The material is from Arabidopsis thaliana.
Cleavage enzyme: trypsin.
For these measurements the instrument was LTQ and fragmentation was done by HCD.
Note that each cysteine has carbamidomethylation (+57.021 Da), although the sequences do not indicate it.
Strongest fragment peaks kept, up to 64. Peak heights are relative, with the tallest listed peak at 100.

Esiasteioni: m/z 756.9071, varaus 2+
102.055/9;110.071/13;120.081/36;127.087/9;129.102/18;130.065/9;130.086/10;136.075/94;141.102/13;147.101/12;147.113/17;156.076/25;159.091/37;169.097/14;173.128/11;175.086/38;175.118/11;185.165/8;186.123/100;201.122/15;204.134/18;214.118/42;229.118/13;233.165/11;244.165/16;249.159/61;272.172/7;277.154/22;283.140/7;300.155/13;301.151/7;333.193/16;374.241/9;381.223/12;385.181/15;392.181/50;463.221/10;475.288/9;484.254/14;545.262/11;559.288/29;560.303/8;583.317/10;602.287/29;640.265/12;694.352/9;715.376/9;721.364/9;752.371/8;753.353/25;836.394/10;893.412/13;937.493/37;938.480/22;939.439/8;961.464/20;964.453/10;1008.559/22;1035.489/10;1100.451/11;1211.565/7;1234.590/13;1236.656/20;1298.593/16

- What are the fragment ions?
  147.113 y1+, 244.165 y2+, 381.223 y3+, 1236.656 y12+, 277.154 b2+, 392.181 b3+, 129.102 y1-H2O+, 130.086 y1-NH3+, 249.159 a2+, 300.155 internal DLA, 102.055 Imm-E, 110.071 Imm-H, 136.075 Imm-Y

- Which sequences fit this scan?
  YIDLAGSLEGLHPK, almost certain, 99%

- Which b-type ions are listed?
  b2 and b3.

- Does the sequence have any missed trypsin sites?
  It has none.

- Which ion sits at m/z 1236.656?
  The peak at m/z 1236.656 is y12+: the last 12 residues (DLAGSLEGLHPK), charge 1+.

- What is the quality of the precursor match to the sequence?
  The calculated m/z comes out at 756.9065, for an error of +0.8 ppm.